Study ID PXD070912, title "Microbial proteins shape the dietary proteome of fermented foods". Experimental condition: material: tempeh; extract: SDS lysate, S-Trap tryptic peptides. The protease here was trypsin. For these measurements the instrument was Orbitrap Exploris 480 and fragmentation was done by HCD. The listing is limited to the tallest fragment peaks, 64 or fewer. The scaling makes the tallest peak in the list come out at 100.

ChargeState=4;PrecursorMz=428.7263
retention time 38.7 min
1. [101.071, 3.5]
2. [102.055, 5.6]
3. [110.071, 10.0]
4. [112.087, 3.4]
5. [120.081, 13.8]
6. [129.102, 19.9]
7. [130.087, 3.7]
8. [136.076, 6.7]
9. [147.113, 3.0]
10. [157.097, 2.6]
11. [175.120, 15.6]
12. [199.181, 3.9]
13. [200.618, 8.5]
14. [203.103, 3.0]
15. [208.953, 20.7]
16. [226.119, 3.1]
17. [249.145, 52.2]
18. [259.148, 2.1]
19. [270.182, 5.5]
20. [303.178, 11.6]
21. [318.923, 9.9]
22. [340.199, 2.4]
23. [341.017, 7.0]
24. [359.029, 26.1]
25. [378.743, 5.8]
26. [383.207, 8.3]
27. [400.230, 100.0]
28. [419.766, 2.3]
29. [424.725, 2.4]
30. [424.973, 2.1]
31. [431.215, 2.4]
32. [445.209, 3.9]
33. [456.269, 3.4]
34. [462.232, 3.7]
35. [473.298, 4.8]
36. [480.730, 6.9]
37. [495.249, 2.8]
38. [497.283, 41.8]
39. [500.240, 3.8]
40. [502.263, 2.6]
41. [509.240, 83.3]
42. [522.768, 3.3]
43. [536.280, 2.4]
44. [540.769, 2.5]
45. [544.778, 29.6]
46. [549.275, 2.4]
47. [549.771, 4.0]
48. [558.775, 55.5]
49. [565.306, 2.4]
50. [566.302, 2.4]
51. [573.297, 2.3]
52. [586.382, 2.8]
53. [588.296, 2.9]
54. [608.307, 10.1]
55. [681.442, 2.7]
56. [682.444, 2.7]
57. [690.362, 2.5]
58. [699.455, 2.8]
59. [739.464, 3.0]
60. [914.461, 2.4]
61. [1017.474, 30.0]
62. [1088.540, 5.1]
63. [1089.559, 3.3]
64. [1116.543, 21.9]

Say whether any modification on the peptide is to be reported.
No reportable modification.

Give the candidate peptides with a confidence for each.
TTTHRYEAGVVPPGAR
Match probability: 0.99

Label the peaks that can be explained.
- 175.12: y1
- 303.18: y3
- 400.23: y4
- 200.62: y4++
- 497.28: y5
- 249.15: y5++
- 203.10: b2
- 445.21: b7++
- 480.73: b8++
- 1017.47: b9
- 509.24: b9++
- 1116.54: b10
- 558.78: b10++
- 608.31: b11++
- 383.21: y4-NH3
- 500.24: b9-H2O++
- 549.77: b10-H2O++
- 1088.54: a10
- 129.10: int. GV-CO
- 157.10: int. GV
- 226.12: int. PGA
- 102.06: E immonium
- 110.07: H immonium
- 112.09: R-NH3 immonium
- 136.08: Y immonium

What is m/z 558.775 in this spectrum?
The peak at m/z 558.775 is b10++: the first 10 residues (TTTHRYEAGV), charge 2+.

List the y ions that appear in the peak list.
y1, y3, y4 and y5.

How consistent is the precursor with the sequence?
The m/z should be 428.7273 in theory, so the error is -2.4 ppm.

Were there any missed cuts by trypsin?
n = 1; after R5.